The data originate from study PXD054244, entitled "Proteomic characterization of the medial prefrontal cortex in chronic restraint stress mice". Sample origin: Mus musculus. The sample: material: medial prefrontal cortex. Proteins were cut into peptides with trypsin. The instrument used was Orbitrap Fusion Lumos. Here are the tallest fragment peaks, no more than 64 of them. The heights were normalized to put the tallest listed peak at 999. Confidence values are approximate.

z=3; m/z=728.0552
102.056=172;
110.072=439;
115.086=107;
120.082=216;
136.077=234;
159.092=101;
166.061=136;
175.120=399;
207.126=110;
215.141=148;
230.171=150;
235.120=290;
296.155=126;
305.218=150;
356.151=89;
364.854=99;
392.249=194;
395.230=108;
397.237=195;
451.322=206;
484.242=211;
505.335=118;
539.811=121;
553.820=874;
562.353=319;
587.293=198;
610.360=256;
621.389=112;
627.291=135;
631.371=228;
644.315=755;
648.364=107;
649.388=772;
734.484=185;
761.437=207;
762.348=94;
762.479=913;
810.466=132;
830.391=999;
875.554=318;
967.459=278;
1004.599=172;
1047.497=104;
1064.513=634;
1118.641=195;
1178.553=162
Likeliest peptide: (+304.21)-SIGSLLENPHWGPWER
Assignment confidence: firm
PTMs: a TMTpro tag on the N-terminus | Formula: C94[13C]7H149N25[15N]2O27 | Calculated monoisotopic mass: 2181.1292 Da | Explained intensity: 67% | Bonds covered: 13 of 15 | Taxon: Mus musculus | Order taken from the database: P13-E15
Labelled peaks: y1+ = 175.12, y4+ = 587.29, y5+ = 644.32, y6+ = 830.39, y7+ = 967.46, y8+ = 1064.51, y9+ = 1178.55, b1+ = 392.25, b2+ = 505.34, b3+ = 562.35, b4+ = 649.39, b5+ = 762.48, b6+ = 875.55, b7+ = 1004.60, b8+ = 1118.64, y5-NH3+ = 627.29, y8-NH3+ = 1047.50, b4-H2O+ = 631.37, a4+ = 621.39, int PH-CO = 207.13, int PH = 235.12, Imm-E = 102.06, Imm-H = 110.07, Imm-W = 159.09, intact tag = 305.22